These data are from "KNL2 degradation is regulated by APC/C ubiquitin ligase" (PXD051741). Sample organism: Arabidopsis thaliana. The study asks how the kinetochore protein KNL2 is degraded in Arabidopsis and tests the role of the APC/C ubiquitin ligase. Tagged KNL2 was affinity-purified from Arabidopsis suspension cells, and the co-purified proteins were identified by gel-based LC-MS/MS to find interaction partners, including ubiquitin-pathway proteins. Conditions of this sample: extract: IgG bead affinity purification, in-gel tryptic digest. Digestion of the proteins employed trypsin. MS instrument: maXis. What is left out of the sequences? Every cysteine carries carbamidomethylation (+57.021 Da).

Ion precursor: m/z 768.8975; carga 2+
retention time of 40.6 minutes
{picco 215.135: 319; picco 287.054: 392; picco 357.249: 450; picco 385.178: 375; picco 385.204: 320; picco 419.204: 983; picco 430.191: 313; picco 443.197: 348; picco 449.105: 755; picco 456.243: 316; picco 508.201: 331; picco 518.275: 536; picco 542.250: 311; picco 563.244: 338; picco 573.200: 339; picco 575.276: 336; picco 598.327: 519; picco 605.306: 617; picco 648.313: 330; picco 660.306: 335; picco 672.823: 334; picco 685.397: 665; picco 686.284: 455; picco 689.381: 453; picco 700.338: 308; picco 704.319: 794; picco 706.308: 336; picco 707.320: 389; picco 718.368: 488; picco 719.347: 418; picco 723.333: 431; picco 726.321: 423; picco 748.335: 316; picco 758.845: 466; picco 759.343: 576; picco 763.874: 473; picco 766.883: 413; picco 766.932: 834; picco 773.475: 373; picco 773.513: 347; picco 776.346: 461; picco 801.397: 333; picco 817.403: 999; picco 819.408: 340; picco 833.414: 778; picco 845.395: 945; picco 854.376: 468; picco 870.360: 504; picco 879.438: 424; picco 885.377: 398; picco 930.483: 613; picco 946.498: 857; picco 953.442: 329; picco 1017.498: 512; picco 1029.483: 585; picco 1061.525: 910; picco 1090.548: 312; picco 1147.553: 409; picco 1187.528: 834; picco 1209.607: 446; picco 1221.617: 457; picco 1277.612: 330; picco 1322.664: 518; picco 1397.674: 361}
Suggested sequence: ITTSSTLDLSVPM[+15.9949]R, probability 99%
Molecular formula: C64H113N17O24S; Mass error: -3.9 ppm; Matched intensity: 20%; Bonds covered: 8 of 13; Precursor neutral mass: 1535.780 Da
Ion assignments: 215.135 = b2; 385.204 = b4-H2O; 419.204 = y3; 518.275 = y4; 605.306 = y5; 801.397 = b8-H2O; 819.408 = b8; 833.414 = y7; 946.498 = y8; 1221.617 = y11; 1322.664 = y12